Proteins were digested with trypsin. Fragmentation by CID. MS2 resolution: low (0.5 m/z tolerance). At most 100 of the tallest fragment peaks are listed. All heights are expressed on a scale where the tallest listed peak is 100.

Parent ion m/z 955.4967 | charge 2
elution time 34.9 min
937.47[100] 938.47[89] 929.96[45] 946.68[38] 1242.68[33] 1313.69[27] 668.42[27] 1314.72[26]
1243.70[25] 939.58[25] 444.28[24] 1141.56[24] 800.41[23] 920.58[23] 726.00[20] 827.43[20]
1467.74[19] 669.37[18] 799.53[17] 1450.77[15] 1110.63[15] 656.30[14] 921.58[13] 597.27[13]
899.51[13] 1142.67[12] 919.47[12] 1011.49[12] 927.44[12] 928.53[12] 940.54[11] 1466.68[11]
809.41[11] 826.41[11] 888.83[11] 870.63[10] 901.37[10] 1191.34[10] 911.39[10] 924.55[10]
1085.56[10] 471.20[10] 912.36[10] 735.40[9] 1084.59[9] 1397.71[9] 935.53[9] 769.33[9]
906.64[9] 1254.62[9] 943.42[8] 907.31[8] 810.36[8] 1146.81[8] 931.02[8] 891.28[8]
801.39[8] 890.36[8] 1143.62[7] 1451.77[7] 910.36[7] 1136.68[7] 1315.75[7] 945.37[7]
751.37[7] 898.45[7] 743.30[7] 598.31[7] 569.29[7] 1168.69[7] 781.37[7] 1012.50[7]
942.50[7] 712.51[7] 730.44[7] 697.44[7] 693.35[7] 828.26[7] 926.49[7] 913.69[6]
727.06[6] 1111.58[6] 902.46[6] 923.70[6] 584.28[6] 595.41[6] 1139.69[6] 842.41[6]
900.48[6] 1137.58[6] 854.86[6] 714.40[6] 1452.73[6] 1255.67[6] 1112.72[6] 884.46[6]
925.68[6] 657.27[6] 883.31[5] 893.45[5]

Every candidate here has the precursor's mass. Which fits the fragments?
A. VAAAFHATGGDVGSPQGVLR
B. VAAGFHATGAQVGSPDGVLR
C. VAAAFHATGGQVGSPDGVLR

Option C.

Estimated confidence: 0.99
Peak identities: p-H2O^2 (946.68) | y13 (1242.68) | y14 (1313.69) | b7 (668.42) | y14 iso1 (1314.72) | y13 iso1 (1243.70) | y4 (444.28) | y12 (1141.56) | y8 (800.41) | y15^2 (726.00) | y16^2 (799.53) | y15 (1450.77) | b12 (1110.63) | y6 (656.30) | b6 (597.27) | y9 (899.51) | y12 iso1 (1142.67) | b11 (1011.49) | b16 (1466.68) | b9 (826.41) | y18^2 (870.63) | y11 (1084.59) | b8 (769.33) | b14 (1254.62) | y8 iso1 (801.39) | y15 iso1 (1451.77) | b8-H2O (751.37) | y7 (743.30) | a6 (569.29) | b11 iso1 (1012.50) | b12 iso1 (1111.58) | y9 iso1 (900.48) | b14 iso1 (1255.67) | y6 iso1 (657.27) | b10 (883.31)